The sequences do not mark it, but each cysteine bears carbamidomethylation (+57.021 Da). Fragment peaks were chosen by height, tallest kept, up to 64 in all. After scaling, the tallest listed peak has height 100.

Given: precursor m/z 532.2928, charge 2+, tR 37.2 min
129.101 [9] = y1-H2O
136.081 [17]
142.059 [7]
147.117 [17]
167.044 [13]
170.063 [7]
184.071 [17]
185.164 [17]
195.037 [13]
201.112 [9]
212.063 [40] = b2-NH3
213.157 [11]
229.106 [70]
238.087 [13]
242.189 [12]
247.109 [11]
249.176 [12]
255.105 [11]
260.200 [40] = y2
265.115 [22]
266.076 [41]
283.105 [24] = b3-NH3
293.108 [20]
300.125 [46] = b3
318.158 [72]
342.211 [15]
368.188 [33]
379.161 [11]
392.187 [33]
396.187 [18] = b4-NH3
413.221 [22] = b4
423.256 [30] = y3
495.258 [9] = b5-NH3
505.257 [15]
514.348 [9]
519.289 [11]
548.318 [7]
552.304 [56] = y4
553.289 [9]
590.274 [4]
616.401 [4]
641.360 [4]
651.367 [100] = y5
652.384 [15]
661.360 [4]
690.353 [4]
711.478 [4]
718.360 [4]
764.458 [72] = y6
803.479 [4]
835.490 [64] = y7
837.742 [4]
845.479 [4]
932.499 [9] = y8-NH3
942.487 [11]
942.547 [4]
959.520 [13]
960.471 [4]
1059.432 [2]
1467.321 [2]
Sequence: NNALVEYLK, probability 99%
PTMs: none
Formula: C48H78N12O15
Calculated monoisotopic mass: 1062.5710 Da
Precursor mass error: +0.1 ppm
Share of listed intensity explained: 45%
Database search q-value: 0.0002
Observed mass: 1062.571 Da
Stretches of unproven order: L8-K9

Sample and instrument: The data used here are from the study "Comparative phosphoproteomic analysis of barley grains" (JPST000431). Sample details: organism: Hordeum vulgare; material: seed embryo; extract: phosphopeptide enrichment (HAMMOC). Proteins were proteolysed with trypsin. These spectra were measured on TripleTOF 5600.